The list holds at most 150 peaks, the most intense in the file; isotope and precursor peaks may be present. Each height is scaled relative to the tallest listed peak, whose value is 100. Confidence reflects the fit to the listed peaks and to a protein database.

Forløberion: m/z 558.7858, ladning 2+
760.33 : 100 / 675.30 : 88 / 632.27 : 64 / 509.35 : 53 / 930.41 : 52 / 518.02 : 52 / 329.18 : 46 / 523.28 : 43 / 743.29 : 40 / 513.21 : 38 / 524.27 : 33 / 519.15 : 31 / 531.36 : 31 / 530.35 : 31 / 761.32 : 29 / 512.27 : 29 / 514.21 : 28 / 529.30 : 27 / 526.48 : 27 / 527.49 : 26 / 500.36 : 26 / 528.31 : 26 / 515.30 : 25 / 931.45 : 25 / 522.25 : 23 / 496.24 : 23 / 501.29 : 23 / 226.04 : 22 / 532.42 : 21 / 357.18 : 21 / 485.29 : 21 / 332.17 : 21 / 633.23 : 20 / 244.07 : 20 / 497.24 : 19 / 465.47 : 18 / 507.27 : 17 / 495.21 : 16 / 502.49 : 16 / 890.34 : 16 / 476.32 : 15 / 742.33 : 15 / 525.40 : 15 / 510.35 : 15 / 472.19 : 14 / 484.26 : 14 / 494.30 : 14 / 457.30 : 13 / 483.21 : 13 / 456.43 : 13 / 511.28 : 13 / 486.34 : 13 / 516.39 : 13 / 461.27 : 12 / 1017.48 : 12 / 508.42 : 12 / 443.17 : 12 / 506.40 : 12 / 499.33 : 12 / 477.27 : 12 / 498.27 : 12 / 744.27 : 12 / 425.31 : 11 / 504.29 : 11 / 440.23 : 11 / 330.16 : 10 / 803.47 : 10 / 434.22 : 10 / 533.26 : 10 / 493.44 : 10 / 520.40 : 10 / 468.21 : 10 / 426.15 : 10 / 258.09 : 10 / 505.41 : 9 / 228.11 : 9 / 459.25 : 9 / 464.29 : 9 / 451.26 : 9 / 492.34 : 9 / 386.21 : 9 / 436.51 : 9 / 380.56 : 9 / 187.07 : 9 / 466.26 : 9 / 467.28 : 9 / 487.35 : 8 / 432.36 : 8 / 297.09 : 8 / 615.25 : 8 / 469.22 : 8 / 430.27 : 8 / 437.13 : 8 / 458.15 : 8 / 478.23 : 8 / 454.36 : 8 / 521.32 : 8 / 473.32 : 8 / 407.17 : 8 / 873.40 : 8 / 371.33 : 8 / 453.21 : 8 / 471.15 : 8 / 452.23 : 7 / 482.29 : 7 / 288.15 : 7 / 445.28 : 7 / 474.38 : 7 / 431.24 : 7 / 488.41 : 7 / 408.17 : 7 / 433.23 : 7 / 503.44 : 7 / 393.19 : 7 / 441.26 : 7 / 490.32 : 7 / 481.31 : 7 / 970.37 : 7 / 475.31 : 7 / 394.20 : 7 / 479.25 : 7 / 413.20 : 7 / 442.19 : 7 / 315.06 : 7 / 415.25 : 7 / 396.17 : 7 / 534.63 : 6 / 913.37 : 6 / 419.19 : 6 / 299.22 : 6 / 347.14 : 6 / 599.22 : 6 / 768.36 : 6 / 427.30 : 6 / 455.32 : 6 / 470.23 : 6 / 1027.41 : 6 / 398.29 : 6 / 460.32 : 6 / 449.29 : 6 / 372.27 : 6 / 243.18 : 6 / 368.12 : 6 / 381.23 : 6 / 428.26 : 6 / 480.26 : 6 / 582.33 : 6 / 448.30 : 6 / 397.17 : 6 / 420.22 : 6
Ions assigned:
| m/z | ion |
|---|---|
| 332.17 | y3 +ANK |
| 461.27 | y4 +E |
| 518.02 | y5 +G |
| 632.27 | y6 +N |
| 760.33 | y7 +Q |
| 873.40 | y8 +I |
| 930.41 | y9 +G |
| 1017.48 | y10 +S |
| 509.35 | y10²⁺ |
| 187.07 | b2 +VS |
| 244.07 | b3 +G |
| 357.18 | b4 +I |
| 485.29 | b5 +Q |
| 599.22 | b6 +N |
| 970.37 | b10 |
| 913.37 | y9-NH3 |
| 226.04 | b3-H2O |
| 468.21 | b5-NH3 |
| 582.33 | b6-NH3 |
| 768.36 | b8-NH3 |
| 329.18 | a4 |
| 633.23 | y6+i |
| 761.32 | y7+i |
| 931.45 | y9+i |
Top candidate: VSGIQNGEANK 99%
Mods: none
Chemical formula: C45H77N15O18
Precursor mass error: -0.0 ppm
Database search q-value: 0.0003
Protein's organism: Trypanosoma cruzi
Precursor neutral mass: 1115.557 Da
Residues the ladder does not order: A9-N10

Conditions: Source organism: Trypanosoma cruzi Dm28c. Recorded for this sample: strain: Dm28c; genotype: wild type. Protease: trypsin. Instrument for these spectra: LTQ Orbitrap XL ETD. Fragment tolerance: 0.5 m/z.